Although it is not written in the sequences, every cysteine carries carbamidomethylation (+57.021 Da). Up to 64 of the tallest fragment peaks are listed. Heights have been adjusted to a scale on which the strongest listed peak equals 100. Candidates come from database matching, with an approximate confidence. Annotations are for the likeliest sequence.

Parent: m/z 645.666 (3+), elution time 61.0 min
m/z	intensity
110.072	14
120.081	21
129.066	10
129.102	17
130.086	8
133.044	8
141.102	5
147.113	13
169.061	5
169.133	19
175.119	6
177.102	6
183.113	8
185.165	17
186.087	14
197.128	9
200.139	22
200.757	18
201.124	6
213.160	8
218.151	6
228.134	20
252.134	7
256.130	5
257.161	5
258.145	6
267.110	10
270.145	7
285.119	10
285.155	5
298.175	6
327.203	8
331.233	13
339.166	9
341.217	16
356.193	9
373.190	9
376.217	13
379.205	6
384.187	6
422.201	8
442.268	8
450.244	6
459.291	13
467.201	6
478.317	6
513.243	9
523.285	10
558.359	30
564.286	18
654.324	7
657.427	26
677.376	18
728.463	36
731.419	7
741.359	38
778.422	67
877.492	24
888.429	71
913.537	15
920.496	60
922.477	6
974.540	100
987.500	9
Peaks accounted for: 974.540: y9 | 778.422: y7 | 877.492: y8 | 120.081: immonium F | 564.286: y5 | 677.376: y6 | 185.165: a2 | 373.190: b3 | 356.193: internal-LNAG | 133.044: immonium C(cam) | 213.160: b2 | 270.145: internal-PTA | 252.134: internal-PTA-H2O | 450.244: y4 | 379.205: y3 | 298.175: internal-PVT | 175.119: y1
Candidate sequences: {"VICPTASTMPVTLNAGFR": "99%"}
PTMs: only the fixed ones
Chemical formula: C84H139N23O25S2
Intensity explained: 34%
Source protein: palmitoyl-protein hydrolase (409201, A0A7M7R705)
Protein positions: 46-63
Taxon: Apis mellifera
Observed mass: 1933.976 Da
Likely co-fragmented peptide: NLLLHSAGGGVGQAVVQLAK/3 at m/z 644.71, with 147.113: y1 | 218.151: y2 | 228.134: b2 | 331.233: y3 | 341.217: b3 | 459.291: y4 | 558.359: y5 | 657.427: y6 | 728.463: y7 | 920.496: b10

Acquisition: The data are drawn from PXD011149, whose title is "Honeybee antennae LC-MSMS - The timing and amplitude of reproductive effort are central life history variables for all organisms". Sample: Apis mellifera. Protease: trypsin. Note that the instrument was Q Exactive.